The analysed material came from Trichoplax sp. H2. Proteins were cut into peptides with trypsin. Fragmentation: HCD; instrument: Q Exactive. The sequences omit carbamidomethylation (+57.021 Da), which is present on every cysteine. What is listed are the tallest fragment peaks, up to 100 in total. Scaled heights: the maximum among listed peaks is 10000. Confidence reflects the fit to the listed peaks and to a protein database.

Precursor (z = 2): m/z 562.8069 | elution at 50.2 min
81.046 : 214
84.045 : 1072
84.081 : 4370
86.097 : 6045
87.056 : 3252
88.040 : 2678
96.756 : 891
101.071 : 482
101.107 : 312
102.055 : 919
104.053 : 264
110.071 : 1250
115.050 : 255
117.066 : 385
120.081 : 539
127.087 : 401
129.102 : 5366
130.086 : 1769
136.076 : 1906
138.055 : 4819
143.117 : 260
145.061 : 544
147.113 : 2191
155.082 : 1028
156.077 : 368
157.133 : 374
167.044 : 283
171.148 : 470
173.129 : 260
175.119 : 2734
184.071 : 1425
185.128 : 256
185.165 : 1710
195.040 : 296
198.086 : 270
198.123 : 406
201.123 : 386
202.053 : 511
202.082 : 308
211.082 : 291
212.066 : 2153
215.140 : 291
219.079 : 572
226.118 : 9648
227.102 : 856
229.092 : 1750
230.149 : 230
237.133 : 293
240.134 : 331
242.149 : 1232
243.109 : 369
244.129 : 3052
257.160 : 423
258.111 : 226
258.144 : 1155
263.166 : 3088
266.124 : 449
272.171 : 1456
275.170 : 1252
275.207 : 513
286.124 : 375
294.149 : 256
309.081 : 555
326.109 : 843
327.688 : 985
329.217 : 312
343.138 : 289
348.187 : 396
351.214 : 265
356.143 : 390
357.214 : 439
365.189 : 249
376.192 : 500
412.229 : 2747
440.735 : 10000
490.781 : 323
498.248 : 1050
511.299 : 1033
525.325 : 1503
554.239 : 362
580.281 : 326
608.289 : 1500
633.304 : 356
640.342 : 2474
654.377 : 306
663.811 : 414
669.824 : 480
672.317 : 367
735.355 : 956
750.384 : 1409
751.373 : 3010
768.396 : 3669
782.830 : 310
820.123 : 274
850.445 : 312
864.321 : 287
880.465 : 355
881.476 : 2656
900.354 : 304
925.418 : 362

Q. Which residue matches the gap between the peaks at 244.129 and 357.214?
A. The gap comes to 113.085. The residue that fits is leucine or isoleucine (L/I), residue mass 113.084.

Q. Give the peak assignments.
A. 147.113 y1, 275.170 y2, 412.229 y3, 511.299 y4, 640.342 y5, 768.396 y6, 881.476 y7, 490.781 y8^2, 145.061 b2, 244.129 b3, 357.214 b4, 850.445 b8, 129.102 y1-H2O, 130.086 y1-NH3, 257.160 y2-H2O, 258.144 y2-NH3, 750.384 y6-H2O, 751.373 y6-NH3, 376.192 y6-NH3^2, 226.118 b3-H2O, 117.066 a2, 329.217 a4, 84.045 immonium E-H2O, 84.081 immonium K-NH3, 86.097 immonium L/I, 101.071 immonium Q, 101.107 immonium K, 102.055 immonium E, 110.071 immonium H

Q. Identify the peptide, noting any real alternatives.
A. GSVIQEVHQK (prob. 99%)